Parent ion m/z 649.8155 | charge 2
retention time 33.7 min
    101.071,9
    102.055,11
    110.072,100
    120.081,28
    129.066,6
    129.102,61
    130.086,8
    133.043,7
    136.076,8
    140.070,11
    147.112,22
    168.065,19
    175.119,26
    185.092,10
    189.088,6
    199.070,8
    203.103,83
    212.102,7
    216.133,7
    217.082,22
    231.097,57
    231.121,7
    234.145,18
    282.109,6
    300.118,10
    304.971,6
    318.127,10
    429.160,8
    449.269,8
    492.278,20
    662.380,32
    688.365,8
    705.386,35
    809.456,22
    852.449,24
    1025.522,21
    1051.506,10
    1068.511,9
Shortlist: {"TESEFGGVSK(+43.01)SK": "85%"}
Modified residues: carbamylation on K10 | Error: +1.1 ppm | Backbone bonds with an ion: 7 of 11 | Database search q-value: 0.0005 | From protein: Vitellogenin domain-containing protein (DPMN_192633, A0A9D4BFA6) | Protein's organism: Dreissena polymorpha
Assigned peaks:
* 102.06 = E immonium
* 120.08 = F immonium
* 129.10 = y1-H2O
* 130.09 = y1-NH3
* 147.11 = y1
* 189.09 = internal-ES-CO
* 199.07 = internal-ES-H2O
* 203.10 = a2
* 216.13 = y2-H2O
* 217.08 = internal-ES
* 231.10 = b2
* 234.15 = y2
* 300.12 = b3-H2O
* 318.13 = b3
* 429.16 = b4-H2O
* 492.28 = y4
* 688.37 = y7-NH3
* 705.39 = y7
* 852.45 = y8
* 1051.51 = y10-NH3
* 1068.51 = y10

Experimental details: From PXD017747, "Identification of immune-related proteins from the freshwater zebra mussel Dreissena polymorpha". The sample was taken from Dreissena polymorpha. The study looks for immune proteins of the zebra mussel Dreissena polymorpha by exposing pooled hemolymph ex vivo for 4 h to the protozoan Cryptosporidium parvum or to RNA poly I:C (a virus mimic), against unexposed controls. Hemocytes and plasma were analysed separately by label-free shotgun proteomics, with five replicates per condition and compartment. Protein digestion was performed with trypsin. The spectra were recorded on Q Exactive HF.